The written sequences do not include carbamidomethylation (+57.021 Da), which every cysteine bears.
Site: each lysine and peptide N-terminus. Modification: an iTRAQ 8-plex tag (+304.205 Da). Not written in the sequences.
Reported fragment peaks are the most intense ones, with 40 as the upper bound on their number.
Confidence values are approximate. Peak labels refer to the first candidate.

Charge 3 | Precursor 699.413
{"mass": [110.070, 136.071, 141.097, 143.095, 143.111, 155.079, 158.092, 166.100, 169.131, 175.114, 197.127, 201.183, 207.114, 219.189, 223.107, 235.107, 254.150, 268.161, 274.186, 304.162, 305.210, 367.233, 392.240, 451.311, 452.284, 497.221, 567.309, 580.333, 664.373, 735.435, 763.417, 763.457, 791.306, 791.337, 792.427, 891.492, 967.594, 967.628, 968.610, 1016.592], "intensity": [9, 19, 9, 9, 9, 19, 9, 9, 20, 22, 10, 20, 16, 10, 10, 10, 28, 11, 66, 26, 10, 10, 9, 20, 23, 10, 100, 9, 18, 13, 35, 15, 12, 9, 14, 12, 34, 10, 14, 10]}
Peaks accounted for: y1-NH3 (158.092); int(PVG) (254.150); y2 (274.186); int(PVGL) (367.233); b1 (452.284); b2 (567.309); b3 (664.373); a4 (735.435); b4 (763.417); y9 (967.594)
Peptide: FDPVPVGLPGIVIVDVR
Estimated probability: 0.90
Alternative assignments: none
Mods: only the fixed ones; Intensity explained: 46%; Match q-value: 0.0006

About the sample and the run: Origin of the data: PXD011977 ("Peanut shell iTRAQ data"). The origin of the sample is Arachis hypogaea. enzyme=trypsin. The mass spectrometer used for acquisition was TripleTOF 5600.